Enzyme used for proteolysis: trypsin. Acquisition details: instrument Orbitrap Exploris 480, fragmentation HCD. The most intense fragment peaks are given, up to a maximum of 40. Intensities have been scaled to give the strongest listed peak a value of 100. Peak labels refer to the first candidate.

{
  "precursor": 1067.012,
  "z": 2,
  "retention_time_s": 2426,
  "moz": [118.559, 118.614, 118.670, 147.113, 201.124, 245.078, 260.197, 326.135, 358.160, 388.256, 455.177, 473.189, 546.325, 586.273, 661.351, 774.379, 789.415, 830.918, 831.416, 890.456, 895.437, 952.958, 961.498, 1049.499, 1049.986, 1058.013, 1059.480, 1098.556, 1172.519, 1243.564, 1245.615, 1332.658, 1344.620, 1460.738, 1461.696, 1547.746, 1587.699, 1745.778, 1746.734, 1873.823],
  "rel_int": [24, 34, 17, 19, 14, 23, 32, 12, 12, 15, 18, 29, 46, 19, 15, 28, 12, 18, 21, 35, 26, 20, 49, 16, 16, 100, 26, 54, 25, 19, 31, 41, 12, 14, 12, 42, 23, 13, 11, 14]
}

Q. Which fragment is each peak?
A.
147.113	y1 +K
260.197	y2 +L
388.256	y3 +Q
546.325	y5 +SA
661.351	y6 +D
789.415	y7 +Q
890.456	y8 +T
961.498	y9 +A
1098.556	y10 +H
1245.615	y11 +F
1332.658	y12 +S
1547.746	y14 +SQ
774.379	y14(2+)
830.918	y15(2+) +L
895.437	y16(2+) +E
952.958	y17(2+) +D
473.189	b4
586.273	b5 +L
1172.519	b10
1243.564	b11 +A
1344.620	b12 +T
1587.699	b14 +QD
1745.778	b16 +SA
1873.823	b17 +Q
326.135	b3-H2O
455.177	b4-H2O
201.124	a2
1058.013	parent-H2O(2+)
245.078	DE internal
358.160	DEL internal
831.416	y15(2+) iso1

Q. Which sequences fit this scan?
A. EVDELSQSFHATQDSAQLK
P(correct): 99%

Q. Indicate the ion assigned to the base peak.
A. m/z 1058.013 = parent-H2O(2+); the whole peptide after loss of water.

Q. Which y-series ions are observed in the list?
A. y1, y2, y3, y5, y6, y7, y8, y9, y10, y11, y12, y14, y15, y16 and y17.

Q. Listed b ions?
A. b4, b5, b10, b11, b12, b14, b16 and b17.

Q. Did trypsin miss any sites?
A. Count: 0.